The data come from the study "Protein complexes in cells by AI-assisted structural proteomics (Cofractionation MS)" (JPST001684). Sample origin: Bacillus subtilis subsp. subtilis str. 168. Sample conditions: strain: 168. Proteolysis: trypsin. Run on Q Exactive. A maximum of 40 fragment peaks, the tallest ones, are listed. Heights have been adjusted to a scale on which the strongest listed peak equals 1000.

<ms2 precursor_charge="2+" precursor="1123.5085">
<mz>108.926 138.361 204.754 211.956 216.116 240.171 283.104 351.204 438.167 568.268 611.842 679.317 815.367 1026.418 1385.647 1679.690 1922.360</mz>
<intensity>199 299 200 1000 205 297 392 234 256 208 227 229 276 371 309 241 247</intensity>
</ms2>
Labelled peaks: 679.317 = y5; 1026.418 = y8; 568.268 = b6; 1385.647 = y11-CH4SO; 283.104 = b3-H2O; 438.167 = b5-NH3
First choice: QGDPGITQFYLSMEDELM[Oxidation]R
Est. probability: 50%
Close rivals: QGDPGITQFYLSM[Oxidation]EDELMR - 5%
The doubt is over which residue is modified.